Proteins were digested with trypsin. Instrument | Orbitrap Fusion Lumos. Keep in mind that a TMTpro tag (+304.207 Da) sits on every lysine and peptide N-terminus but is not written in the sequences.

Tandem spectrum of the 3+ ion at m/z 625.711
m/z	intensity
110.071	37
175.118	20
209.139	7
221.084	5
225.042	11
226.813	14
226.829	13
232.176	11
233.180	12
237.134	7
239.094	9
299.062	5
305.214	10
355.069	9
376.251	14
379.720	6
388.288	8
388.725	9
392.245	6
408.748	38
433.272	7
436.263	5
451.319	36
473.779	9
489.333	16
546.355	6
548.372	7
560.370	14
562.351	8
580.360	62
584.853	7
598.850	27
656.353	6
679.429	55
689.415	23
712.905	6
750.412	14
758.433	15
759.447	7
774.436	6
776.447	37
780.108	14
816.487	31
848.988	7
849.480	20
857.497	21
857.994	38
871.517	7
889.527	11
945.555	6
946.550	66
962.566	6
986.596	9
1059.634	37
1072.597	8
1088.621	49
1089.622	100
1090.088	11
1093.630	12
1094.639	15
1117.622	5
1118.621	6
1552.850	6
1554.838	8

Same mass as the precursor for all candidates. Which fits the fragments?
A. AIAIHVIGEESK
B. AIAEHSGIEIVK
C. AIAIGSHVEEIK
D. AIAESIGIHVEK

Select D (AIAESIGIHVEK).

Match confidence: confident
Peak assignments: b7 at 946.550 | y2 at 580.360 | y3 at 679.429 | y4²⁺ at 408.748 | b5 at 776.447 | b8 at 1059.634 | immonium H at 110.071 | y1 at 451.319 | y4 at 816.487 | b9²⁺ at 598.850 | b4 at 689.415 | b2 at 489.333 | b5-H2O at 758.433 | b1 at 376.251 | b3 at 560.370 | b6 at 889.527 | tag ion at 305.214 | y6 at 986.596 | y2-H2O at 562.351 | y8-H2O²⁺ at 584.853 | int HV at 237.134 | int HV-CO at 209.139 | b6-H2O at 871.517 | b11²⁺ at 712.905